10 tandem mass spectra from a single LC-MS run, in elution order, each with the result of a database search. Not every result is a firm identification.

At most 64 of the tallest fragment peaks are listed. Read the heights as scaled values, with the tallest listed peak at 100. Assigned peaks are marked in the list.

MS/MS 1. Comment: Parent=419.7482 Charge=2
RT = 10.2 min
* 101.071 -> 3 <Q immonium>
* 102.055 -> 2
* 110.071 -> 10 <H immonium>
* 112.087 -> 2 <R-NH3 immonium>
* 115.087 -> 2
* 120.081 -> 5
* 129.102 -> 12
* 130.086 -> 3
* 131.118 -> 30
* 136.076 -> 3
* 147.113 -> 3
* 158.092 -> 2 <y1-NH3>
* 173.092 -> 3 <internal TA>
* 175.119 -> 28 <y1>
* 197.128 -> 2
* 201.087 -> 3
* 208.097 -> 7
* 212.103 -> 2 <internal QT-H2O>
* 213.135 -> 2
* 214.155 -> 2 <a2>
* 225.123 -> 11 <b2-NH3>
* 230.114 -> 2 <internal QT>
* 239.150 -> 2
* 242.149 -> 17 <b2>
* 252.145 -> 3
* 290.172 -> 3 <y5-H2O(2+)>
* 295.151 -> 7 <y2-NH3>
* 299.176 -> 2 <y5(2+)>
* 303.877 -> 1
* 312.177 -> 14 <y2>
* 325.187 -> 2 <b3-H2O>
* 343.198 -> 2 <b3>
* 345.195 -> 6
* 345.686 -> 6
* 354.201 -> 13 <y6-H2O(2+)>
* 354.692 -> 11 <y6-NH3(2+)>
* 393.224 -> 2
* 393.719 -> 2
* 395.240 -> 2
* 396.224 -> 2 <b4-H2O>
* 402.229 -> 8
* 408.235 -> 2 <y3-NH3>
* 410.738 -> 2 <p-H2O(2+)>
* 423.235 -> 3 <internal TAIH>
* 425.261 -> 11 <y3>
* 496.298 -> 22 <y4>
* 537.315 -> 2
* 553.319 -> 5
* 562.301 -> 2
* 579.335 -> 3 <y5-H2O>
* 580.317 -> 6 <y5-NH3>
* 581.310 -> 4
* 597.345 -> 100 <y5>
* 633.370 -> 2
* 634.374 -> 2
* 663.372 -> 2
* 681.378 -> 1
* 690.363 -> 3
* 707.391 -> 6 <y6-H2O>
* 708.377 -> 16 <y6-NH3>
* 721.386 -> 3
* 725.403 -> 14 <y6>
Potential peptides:
1. LQTAIHR 99%
Source protein: Ribosome-releasing factor 2, mitochondrial (GFM2, Q969S9)
Protein's organism: Homo sapiens

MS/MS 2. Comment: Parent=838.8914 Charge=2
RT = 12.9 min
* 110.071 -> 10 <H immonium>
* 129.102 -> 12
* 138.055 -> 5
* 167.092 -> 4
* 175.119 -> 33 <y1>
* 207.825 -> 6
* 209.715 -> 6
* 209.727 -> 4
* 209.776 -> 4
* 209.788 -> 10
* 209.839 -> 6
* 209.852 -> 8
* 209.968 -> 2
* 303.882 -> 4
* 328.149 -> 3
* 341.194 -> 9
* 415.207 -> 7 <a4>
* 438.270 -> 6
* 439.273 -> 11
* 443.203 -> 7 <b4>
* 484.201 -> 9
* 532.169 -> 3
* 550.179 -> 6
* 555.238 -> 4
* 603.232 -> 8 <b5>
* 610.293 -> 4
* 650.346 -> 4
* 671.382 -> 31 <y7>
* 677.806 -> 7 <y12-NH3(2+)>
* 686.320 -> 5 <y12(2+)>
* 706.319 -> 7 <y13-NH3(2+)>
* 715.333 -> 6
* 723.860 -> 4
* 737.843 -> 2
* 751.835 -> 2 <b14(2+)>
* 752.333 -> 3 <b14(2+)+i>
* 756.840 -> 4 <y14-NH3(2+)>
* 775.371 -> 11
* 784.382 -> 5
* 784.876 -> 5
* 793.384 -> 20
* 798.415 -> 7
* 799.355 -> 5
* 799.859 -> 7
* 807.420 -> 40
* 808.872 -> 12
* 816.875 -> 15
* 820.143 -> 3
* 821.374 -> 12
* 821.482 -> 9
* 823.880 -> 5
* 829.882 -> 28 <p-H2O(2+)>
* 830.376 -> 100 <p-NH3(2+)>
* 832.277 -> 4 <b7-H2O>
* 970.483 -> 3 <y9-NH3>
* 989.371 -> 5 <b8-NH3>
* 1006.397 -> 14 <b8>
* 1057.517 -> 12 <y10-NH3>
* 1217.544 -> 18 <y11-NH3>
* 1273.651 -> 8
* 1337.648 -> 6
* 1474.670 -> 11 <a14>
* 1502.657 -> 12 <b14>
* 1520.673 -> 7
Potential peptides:
1. FTGHC(cam)SC(cam)RPGVSGVR 90%
Source protein: Laminin subunit beta-2 (LAMB2, P55268)
Protein's organism: Homo sapiens

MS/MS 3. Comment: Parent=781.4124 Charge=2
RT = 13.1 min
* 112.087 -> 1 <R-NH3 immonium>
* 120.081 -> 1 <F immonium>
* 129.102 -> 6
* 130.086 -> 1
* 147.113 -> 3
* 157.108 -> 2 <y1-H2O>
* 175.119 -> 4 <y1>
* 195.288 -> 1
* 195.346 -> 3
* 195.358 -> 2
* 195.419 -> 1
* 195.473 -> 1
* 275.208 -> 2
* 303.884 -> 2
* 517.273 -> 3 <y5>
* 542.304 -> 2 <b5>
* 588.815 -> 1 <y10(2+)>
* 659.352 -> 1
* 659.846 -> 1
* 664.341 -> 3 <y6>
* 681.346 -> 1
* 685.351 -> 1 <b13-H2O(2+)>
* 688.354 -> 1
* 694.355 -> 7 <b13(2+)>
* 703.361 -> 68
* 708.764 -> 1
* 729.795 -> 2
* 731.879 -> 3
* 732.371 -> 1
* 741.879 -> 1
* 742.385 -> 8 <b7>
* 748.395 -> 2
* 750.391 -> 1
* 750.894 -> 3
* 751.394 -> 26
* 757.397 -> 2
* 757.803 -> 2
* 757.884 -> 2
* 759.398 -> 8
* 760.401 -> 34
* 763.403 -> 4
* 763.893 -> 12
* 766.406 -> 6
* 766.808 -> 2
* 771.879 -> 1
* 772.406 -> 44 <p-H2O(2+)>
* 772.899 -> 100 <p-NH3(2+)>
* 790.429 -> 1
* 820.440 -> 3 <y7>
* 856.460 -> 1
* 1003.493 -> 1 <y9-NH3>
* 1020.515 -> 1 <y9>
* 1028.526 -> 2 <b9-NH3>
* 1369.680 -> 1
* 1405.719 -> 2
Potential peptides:
1. GTVQRAERFPASSR 90%
Source protein: LIM domain-binding protein 3 (LDB3, O75112)
Protein's organism: Homo sapiens

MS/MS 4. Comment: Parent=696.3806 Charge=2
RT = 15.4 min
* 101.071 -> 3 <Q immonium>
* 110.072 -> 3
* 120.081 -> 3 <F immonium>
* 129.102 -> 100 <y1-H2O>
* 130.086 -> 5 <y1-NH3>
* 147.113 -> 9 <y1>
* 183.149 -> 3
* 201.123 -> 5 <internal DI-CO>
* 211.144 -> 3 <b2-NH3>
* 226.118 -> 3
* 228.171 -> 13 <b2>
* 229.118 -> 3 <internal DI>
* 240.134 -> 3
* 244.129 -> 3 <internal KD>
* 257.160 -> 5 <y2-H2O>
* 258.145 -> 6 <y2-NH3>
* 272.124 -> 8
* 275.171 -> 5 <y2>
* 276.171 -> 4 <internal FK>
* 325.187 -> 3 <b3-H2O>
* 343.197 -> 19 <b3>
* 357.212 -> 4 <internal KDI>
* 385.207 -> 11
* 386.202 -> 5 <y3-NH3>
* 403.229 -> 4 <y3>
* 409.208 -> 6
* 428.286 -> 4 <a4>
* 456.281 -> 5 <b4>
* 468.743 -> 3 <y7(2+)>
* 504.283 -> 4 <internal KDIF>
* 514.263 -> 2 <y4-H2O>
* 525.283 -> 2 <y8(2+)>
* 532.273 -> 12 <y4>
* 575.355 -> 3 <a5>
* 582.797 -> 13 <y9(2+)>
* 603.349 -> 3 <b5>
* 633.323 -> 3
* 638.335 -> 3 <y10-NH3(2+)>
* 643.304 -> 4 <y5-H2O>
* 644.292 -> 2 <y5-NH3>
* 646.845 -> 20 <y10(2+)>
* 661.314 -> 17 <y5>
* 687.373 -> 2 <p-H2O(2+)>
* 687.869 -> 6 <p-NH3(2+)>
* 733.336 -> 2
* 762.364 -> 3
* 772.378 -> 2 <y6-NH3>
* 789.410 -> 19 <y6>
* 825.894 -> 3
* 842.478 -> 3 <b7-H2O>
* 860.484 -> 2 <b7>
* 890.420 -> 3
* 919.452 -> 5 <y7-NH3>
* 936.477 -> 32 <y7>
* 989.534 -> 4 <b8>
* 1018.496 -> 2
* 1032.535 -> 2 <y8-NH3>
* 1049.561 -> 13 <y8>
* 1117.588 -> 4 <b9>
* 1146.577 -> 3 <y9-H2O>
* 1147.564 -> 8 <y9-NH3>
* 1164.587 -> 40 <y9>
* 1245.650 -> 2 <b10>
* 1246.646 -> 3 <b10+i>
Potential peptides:
1. VKDIFKEEQQK 99%
Source protein: Glycerol-3-phosphate acyltransferase 3 (GPAT3, Q53EU6)
Protein's organism: Homo sapiens

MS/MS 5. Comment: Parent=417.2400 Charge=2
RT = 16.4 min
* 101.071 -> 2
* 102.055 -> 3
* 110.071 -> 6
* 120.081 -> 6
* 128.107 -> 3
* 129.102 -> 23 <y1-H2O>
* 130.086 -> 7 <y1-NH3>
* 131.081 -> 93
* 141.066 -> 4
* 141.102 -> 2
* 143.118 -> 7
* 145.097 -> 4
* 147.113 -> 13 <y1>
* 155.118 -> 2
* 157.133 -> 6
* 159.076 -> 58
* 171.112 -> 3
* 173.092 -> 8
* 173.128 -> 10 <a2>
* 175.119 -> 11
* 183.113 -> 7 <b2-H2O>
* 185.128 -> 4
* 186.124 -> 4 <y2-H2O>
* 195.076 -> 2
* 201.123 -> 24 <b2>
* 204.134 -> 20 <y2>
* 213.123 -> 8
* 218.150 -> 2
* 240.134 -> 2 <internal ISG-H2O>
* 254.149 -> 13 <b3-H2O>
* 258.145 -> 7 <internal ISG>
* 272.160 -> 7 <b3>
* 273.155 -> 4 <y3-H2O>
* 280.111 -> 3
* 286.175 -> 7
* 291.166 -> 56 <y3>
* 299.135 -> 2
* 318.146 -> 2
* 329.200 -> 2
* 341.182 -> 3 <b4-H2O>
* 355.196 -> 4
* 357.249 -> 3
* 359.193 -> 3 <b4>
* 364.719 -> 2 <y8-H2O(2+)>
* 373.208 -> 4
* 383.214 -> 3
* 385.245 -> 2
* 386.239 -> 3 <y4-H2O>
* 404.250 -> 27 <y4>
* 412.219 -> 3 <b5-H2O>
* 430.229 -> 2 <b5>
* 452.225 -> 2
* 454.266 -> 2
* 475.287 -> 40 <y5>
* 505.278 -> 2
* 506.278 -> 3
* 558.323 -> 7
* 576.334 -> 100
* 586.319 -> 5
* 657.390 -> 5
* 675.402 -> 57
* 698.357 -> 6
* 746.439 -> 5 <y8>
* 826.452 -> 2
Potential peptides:
1. SLASAISGK 99%
Source protein: Tubulin monoglutamylase TTLL4 (TTLL4, Q14679)
Protein's organism: Homo sapiens

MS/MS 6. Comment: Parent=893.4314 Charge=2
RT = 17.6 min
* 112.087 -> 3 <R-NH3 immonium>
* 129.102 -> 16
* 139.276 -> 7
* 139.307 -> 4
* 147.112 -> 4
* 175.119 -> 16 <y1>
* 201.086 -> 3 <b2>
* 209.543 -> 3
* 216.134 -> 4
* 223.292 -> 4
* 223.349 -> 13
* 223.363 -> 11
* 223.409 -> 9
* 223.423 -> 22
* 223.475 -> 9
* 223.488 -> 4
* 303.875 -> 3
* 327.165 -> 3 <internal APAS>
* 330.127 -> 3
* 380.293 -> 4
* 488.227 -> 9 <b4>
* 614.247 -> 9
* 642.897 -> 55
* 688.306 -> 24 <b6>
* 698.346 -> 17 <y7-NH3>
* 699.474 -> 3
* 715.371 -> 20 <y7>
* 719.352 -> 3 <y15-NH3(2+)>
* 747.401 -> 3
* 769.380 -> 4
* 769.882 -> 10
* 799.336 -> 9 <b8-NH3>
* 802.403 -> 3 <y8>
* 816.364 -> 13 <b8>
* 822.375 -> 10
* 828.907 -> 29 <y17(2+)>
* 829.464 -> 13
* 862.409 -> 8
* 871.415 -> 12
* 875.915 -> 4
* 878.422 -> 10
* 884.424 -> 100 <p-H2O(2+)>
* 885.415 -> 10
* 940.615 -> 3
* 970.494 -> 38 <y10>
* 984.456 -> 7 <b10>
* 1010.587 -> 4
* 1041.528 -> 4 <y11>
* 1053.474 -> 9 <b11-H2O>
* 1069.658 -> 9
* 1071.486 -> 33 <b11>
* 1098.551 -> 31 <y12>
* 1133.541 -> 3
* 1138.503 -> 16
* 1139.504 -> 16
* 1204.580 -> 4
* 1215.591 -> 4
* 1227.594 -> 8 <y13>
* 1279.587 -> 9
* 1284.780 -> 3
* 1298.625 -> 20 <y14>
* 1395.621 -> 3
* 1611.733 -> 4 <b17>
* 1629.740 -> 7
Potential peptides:
1. EAMRAEGAPASPPSTGTR 99%
Source protein: Obscurin (OBSCN, Q5VST9)
Protein's organism: Homo sapiens

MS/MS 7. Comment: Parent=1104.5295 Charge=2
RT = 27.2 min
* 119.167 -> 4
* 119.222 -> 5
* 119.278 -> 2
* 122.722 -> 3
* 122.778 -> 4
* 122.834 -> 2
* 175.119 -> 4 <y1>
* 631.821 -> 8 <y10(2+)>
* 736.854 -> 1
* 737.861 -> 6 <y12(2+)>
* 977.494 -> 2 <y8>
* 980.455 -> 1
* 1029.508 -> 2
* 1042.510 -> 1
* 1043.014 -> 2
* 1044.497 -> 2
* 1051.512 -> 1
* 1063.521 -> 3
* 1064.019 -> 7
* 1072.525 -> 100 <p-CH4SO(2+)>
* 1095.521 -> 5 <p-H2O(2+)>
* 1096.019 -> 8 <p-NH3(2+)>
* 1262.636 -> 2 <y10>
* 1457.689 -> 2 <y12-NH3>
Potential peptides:
1. IVSSAM(ox)EPDREYHFGQAVR 60%

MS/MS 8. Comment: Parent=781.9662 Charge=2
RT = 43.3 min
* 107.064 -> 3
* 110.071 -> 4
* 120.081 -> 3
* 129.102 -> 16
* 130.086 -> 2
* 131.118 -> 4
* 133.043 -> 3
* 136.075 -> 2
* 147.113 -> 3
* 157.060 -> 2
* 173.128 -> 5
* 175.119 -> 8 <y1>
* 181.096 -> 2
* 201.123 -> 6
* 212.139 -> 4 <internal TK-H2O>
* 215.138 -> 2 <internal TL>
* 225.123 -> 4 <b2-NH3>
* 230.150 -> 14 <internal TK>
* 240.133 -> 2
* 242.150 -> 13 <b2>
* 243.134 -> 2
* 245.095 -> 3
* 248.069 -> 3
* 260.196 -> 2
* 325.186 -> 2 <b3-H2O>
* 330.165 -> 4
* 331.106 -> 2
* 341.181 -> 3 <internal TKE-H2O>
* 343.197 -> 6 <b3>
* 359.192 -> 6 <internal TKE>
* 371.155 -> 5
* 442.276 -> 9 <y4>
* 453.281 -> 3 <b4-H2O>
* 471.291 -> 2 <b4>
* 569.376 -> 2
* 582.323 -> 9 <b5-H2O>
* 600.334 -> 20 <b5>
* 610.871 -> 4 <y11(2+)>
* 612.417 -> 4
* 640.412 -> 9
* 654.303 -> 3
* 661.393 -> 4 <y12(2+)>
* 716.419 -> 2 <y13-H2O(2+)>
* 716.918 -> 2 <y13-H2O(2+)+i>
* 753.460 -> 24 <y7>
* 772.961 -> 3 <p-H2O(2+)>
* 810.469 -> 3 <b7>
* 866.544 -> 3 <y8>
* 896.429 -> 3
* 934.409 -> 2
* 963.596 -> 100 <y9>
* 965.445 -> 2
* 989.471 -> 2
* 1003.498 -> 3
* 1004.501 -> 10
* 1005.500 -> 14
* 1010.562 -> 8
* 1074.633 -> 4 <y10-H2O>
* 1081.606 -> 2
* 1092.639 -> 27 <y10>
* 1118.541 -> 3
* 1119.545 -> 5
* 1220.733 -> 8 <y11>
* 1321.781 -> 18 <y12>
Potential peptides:
1. IQTKEPLPTLPLGR 99%
Source protein: Serine protease HTRA2, mitochondrial (HTRA2, O43464)
Protein's organism: Homo sapiens

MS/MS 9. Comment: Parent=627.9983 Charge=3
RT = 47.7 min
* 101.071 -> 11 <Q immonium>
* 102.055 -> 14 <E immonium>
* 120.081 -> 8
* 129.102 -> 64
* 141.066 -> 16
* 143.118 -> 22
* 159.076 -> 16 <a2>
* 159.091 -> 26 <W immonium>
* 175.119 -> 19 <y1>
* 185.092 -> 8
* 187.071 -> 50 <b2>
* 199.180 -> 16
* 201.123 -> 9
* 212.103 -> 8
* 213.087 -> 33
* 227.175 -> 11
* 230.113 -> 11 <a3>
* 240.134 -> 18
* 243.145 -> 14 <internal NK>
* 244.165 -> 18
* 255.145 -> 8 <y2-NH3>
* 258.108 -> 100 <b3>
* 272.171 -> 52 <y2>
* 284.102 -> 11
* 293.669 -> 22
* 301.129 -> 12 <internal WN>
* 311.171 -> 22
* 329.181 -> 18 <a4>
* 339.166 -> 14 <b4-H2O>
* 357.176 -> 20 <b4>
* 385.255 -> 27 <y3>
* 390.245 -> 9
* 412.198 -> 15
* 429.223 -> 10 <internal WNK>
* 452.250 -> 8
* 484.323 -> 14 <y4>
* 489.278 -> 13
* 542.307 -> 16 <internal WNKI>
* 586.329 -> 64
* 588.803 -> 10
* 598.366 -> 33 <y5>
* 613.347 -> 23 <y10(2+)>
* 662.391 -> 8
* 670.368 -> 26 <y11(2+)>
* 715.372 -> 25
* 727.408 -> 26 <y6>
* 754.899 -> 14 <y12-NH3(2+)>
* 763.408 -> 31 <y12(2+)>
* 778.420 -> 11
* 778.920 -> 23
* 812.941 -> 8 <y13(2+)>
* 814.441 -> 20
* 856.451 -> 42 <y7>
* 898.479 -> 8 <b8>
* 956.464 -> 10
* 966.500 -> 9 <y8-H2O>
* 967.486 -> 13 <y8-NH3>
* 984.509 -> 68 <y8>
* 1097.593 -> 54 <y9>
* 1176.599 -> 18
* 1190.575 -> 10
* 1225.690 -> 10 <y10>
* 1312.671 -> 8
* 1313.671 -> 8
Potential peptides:
1. ADAVWNKIQEENVIPR 99%
Source protein: Leucine-rich PPR motif-containing protein, mitochondrial (LRPPRC, P42704)
Protein's organism: Homo sapiens

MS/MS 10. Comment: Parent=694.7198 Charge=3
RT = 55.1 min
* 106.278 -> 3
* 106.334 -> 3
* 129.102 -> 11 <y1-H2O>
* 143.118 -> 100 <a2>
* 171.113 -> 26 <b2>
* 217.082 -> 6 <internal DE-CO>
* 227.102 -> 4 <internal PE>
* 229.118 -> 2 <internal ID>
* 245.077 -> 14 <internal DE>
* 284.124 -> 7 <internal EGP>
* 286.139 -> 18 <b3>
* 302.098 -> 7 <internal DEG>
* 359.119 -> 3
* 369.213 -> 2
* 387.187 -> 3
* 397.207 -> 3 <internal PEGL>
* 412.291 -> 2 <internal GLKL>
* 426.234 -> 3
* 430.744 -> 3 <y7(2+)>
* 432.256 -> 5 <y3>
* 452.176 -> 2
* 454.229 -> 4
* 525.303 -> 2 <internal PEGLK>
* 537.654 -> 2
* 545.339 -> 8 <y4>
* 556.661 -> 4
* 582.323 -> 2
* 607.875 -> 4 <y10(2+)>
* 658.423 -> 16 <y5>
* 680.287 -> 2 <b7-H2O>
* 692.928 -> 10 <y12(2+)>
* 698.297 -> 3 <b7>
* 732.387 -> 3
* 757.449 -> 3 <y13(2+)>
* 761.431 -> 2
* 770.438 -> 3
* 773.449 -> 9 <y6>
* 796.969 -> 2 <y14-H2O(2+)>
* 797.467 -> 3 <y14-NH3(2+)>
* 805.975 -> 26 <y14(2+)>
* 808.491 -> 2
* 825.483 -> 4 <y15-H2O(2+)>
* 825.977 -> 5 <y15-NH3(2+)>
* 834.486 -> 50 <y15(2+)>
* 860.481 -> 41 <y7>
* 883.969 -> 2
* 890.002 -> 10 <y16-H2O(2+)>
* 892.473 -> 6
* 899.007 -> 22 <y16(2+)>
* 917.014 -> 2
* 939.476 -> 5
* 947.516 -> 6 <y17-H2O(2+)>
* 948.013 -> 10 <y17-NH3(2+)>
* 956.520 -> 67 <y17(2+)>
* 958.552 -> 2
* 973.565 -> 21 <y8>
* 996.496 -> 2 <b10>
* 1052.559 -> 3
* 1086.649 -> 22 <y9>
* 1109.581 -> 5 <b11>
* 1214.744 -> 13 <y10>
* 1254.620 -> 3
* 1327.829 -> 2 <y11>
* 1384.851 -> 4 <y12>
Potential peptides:
1. GIDEGPEGLKLISDIIREK 99%
Source protein: Glycerol-3-phosphate dehydrogenase 1-like protein (GPD1L, Q8N335)
Protein's organism: Homo sapiens

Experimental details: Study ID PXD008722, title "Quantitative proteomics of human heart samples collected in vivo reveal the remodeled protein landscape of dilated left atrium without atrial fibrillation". Organism of origin: Homo sapiens. Experimental condition: material: right atrium biopsy; clinical group: mitral valve regurgitation; fraction: 4. The enzyme used for digestion was trypsin. The instrument in this experiment was Q Exactive; ions were fragmented by HCD.